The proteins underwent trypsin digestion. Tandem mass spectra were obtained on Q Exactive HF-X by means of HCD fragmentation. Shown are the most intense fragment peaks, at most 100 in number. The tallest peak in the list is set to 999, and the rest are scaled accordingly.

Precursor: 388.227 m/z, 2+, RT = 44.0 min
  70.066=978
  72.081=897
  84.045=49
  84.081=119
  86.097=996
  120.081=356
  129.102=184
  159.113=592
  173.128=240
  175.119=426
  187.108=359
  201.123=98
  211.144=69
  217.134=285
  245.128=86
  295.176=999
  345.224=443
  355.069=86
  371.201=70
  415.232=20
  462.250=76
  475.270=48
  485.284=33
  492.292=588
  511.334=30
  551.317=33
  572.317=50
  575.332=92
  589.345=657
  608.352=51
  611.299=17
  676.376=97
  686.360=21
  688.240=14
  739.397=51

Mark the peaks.
y1 +R 175.12, y3 +GL 345.22, y4 +F 492.29, y5 +P 589.35, y5++ 295.18, y6 +S 676.38, b2 +VS 187.11, y4-NH3 475.27, y5-NH3 572.32, a2 159.11, int(PF-CO) 217.13, int(PF) 245.13, int(PFGL) 415.23, imm. P 70.07, imm. V 72.08, imm. L/I 86.10, imm. F 120.08

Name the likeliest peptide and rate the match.
VSPFGLR (confidence 98%)